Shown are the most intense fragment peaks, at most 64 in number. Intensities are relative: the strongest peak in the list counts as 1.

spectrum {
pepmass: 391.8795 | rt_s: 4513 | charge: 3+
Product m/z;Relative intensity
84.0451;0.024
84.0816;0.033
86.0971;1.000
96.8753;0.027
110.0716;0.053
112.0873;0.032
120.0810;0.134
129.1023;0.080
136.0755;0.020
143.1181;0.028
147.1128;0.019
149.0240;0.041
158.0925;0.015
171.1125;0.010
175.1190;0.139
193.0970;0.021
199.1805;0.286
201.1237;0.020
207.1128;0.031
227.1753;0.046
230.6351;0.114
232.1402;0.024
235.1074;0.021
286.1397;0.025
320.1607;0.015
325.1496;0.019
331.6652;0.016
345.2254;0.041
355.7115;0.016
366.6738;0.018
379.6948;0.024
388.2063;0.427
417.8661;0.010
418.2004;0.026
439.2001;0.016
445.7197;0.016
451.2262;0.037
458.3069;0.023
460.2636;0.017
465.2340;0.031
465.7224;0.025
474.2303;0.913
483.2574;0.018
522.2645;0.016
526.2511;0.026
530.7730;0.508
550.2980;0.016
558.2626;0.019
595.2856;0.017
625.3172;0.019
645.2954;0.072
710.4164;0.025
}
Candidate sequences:
#1 IIGDLSDRER (prob. 0.99)
Molecular formula: C48H84N16O18; Monoisotopic mass: 1172.6149 Da; Mass error: +1.5 ppm; Intensity explained: 81%; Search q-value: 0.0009; Stretches of unproven order: S6-D7, R8-E9
Assigned peaks:
175.1190	y1
460.2636	y3
230.6351	y3^2
331.6652	y5^2
388.2063	y6^2
445.7197	y7^2
474.2303	y8^2
530.7730	y9^2
227.1753	b2
158.0925	y1-17
558.2626	y4-17
645.2954	y5-17
379.6948	y6-17^2
465.7224	y8-17^2
522.2645	y9-17^2
199.1805	a2
143.1181	internal IG-28
171.1125	internal IG
201.1237	internal LS
286.1397	internal IGD
84.0451	immonium E-18
86.0971	immonium L/I
112.0873	immonium R-17

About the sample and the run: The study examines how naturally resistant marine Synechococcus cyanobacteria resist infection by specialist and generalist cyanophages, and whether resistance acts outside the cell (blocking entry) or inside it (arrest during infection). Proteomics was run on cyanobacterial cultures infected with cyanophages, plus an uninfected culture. Sample conditions: organism: Synechococcus; treatment: cyanophage infection. enzyme=trypsin. For these measurements the instrument was Q Exactive and fragmentation was done by HCD.